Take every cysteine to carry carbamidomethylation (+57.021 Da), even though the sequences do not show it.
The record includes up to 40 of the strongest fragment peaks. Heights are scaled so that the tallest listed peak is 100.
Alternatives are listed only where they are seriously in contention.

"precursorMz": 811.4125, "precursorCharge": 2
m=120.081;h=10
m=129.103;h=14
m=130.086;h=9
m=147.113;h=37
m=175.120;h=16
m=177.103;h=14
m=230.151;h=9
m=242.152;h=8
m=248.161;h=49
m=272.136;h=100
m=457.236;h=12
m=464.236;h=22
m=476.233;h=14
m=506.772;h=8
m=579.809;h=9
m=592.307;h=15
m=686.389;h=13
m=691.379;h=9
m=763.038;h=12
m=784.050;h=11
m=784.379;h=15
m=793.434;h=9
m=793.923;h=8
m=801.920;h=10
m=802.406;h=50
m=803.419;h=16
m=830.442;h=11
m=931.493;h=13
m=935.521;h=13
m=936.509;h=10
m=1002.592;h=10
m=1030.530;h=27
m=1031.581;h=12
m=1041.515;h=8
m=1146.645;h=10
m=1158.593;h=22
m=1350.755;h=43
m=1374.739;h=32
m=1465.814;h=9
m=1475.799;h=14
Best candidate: RN(deam)GFPLGSTVQSETK [0.90]
Formula: C69H112N20O25 | Calculated monoisotopic mass: 1620.8107 Da | Mass error: -0.2 ppm
Assigned peaks:
m=120.081;h=10 imm(F)
m=129.103;h=14 y1-H2O
m=130.086;h=9 y1-NH3
m=147.113;h=37 y1
m=175.120;h=16 unknown
m=177.103;h=14 unknown
m=230.151;h=9 y2-H2O
m=242.152;h=8 unknown
m=248.161;h=49 y2
m=272.136;h=100 b2
m=457.236;h=12 unknown
m=464.236;h=22 y4
m=476.233;h=14 unknown
m=506.772;h=8 unknown
m=579.809;h=9 unknown
m=592.307;h=15 unknown
m=686.389;h=13 unknown
m=691.379;h=9 unknown
m=763.038;h=12 unknown
m=784.050;h=11 unknown
m=784.379;h=15 unknown
m=793.434;h=9 unknown
m=793.923;h=8 unknown
m=801.920;h=10 unknown
m=802.406;h=50 prec-H2O²⁺
m=803.419;h=16 unknown
m=830.442;h=11 unknown
m=931.493;h=13 unknown
m=935.521;h=13 unknown
m=936.509;h=10 unknown
m=1002.592;h=10 unknown
m=1030.530;h=27 b10
m=1031.581;h=12 unknown
m=1041.515;h=8 unknown
m=1146.645;h=10 unknown
m=1158.593;h=22 b11
m=1350.755;h=43 unknown
m=1374.739;h=32 unknown
m=1465.814;h=9 unknown
m=1475.799;h=14 unknown

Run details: Material from Homo sapiens was analysed. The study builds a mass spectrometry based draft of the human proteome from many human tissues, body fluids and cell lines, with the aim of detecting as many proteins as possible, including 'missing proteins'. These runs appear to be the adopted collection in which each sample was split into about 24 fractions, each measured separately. Protease for the digest: trypsin. The experiment used HCD for fragmentation.